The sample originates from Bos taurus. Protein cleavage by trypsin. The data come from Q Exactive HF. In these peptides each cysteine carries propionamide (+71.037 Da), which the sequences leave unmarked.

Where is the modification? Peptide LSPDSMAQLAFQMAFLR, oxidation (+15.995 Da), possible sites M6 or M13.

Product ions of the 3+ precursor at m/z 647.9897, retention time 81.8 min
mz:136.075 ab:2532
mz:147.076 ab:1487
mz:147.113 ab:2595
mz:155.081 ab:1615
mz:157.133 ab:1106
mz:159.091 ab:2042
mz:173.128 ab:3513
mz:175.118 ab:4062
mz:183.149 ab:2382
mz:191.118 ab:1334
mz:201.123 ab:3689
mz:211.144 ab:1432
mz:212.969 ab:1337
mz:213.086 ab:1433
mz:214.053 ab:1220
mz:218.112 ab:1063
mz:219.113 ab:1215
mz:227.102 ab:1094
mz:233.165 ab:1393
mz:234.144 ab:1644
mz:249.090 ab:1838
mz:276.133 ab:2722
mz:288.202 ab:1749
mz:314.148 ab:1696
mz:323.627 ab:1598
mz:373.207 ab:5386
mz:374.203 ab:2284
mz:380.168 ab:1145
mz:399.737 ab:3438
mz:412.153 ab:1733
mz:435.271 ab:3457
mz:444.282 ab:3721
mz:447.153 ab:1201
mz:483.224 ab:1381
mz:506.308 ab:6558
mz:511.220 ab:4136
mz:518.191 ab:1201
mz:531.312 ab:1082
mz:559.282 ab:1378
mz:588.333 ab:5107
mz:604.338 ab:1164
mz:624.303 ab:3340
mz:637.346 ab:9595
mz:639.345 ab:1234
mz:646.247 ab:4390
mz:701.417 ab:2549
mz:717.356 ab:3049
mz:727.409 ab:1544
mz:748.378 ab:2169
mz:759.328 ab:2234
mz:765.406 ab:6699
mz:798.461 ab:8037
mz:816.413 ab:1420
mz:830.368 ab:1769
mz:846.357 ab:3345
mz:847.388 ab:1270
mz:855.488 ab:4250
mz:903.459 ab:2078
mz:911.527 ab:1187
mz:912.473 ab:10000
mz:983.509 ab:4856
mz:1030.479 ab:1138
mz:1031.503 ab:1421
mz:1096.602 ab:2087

The site of modification is M6; the peptide is LSPDSM[Oxidation]AQLAFQMAFLR. For y(5) at 637.346, y(6) at 765.406 and y(7) at 912.473, M6 gives a match and placement on M13 gives none.

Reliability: very strong, 99%
Assignments: 173.128 = a(2); 175.118 = y(1); 201.123 = b(2); 288.202 = y(2); 435.271 = y(3); 447.153 = PDSM[Oxidation] internal; 506.308 = y(4); 518.191 = PDSM[Oxidation]A internal; 637.346 = y(5); 646.247 = PDSM[Oxidation]AQ internal; 748.378 = y(6)-NH3; 765.406 = y(6); 846.357 = b(8); 912.473 = y(7); 983.509 = y(8); 1030.479 = b(10); 1096.602 = y(9)
Likely interfering peptide: KLAEWVAIQSVSAWPEK [z=3] - 147.113 = y(1); 373.207 = y(3); 559.282 = y(4); 717.356 = y(6); 727.409 = b(6); 903.459 = y(8); 911.527 = b(8)